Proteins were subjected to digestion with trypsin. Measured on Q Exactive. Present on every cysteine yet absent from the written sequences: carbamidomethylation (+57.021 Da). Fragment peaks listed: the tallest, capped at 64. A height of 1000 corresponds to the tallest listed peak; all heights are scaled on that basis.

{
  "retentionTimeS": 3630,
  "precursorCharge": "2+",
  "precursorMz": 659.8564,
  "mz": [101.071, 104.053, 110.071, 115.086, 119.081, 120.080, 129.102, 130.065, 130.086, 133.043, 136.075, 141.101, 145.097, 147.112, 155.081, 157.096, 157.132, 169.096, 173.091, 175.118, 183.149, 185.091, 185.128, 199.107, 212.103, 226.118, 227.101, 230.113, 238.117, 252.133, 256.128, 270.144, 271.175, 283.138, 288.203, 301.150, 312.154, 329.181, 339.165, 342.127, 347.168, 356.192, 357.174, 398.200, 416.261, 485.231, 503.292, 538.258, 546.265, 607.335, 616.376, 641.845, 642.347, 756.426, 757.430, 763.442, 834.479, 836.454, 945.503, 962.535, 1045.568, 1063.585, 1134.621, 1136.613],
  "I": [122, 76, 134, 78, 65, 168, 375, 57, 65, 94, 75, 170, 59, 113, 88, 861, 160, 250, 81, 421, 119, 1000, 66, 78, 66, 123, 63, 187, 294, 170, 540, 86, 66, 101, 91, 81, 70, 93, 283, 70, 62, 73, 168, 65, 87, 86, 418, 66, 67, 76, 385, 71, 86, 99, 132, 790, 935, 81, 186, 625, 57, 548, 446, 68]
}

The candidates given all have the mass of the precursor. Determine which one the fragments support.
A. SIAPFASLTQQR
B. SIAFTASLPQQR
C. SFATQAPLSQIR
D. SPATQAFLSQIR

Which one? D, SPATQAFLSQIR. Number of matched b and y ions: 1 for A, 1 for B, 5 for C and 14 for D.

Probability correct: 99%
Assigned peaks:
  185.091 b2
  834.479 y7
  157.096 a2
  763.442 y6
  962.535 y8
  1063.585 y9
  256.128 b3
  1134.621 y10
  175.118 y1
  503.292 y4
  616.376 y5
  238.117 b3-H2O
  339.165 b4-H2O
  169.096 internal-PA
  230.113 internal-TQ
  945.503 y8-NH3
  141.101 internal-PA-CO
  252.133 internal-PAT-H2O
  120.080 Imm-F
  357.174 b4
  101.071 Imm-Q
  283.138 internal-ATQ-H2O
  329.181 a4
  288.203 y2
  155.081 internal-AT-H2O
  416.261 y3
  270.144 internal-PAT
  485.231 b5
  173.091 internal-AT
  301.150 internal-ATQ
  607.335 y11-H2O(2+)
  212.103 internal-TQ-H2O
  538.258 b6-H2O
  271.175 y2-NH3
  398.200 internal-PATQ
  347.168 internal-QAF
  145.097 internal-AT-CO
  1045.568 y9-H2O